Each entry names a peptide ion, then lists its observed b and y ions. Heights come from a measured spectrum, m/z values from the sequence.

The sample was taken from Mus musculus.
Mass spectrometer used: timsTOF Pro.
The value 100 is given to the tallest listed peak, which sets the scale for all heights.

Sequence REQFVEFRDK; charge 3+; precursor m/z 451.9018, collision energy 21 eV
330.677=42 <b5^2>
347.680=38 <y5^2>
397.214=38 <y6^2>
414.210=100 <b3>
418.241=29 <y3>
561.278=81 <b4>
565.309=88 <y4>
604.296=44 <b9^2>
660.346=28 <b5>
694.352=54 <y5>
789.389=13 <b6>
793.420=45 <y6>
940.489=17 <y7>

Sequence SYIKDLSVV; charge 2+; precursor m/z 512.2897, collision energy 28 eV
304.187=18 <y3>
364.187=39 <b3>
492.282=26 <b4>
607.309=25 <b5>
660.393=38 <y6>
720.393=47 <b6>
773.477=42 <y7>
807.425=100 <b7>
906.493=21 <b8>
936.540=5 <y8>

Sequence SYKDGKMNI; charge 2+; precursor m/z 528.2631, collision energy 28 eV
377.185=49 <y3>
379.198=17 <b3>
494.225=18 <b4>
505.280=32 <y4>
551.246=7 <b5>
562.302=44 <y5>
677.329=54 <y6>
679.341=18 <b6>
805.424=100 <y7>
810.381=27 <b7>
924.424=23 <b8>
968.487=14 <y8>

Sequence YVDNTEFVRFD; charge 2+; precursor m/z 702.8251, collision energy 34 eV
378.166=64 <b3>
437.214=98 <y3>
492.209=67 <b4>
536.283=58 <y4>
593.257=42 <b5>
683.351=100 <y5>
722.299=23 <b6>
812.394=73 <y6>
869.368=18 <b7>
913.441=71 <y7>
968.436=14 <b8>
1027.484=34 <y8>

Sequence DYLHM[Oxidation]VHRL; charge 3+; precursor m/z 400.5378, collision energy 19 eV
404.716=100 <y6^2>
425.262=73 <y3>
461.258=67 <y7^2>
524.330=38 <y4>
529.241=20 <b4>
542.790=56 <y8^2>
671.366=65 <y5>

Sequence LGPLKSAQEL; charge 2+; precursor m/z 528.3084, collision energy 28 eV
381.250=14 <b4>
389.203=18 <y3>
460.240=19 <y4>
509.345=17 <b5>
547.272=19 <y5>
596.377=17 <b6>
667.414=28 <b7>
675.367=40 <y6>
788.451=30 <y7>
795.472=93 <b8>
885.504=100 <y8>
924.515=51 <b9>
942.525=59 <y9>